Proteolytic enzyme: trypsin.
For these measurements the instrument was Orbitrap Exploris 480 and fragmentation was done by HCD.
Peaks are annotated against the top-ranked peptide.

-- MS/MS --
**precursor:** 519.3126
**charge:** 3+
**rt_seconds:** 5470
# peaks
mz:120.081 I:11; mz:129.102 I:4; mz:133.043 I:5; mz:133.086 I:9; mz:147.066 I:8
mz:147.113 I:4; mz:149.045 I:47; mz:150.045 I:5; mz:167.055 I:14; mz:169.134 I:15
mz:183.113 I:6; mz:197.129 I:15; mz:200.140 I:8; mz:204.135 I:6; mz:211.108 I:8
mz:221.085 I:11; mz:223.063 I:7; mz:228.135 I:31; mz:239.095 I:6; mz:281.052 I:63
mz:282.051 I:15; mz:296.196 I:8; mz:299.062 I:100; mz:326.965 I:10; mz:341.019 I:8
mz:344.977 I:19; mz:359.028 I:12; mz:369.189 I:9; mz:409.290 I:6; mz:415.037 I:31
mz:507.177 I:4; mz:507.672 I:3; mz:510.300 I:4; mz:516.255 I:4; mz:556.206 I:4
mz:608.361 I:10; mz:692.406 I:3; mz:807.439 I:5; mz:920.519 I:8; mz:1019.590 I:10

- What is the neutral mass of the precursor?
  The value is 1554.916 Da, the product of (m/z − 1.00728) and 3.

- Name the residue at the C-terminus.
  That is lysine (K).

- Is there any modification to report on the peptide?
  The answer is no.

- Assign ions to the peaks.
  [(147.113, "y1+"), (204.135, "y2+"), (692.406, "y6+"), (807.439, "y7+"), (920.519, "y8+"), (1019.590, "y9+"), (510.300, "y9++"), (608.361, "y11++"), (228.135, "b2+"), (129.102, "y1-H2O+"), (211.108, "b2-NH3+"), (200.140, "a2+"), (120.081, "F immonium")]

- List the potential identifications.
  #1 LNIPVVLDNKFVGK - confident, 99%

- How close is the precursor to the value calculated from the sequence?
  Theory gives m/z 519.3117; the error is then +1.7 ppm.

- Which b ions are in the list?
  b2.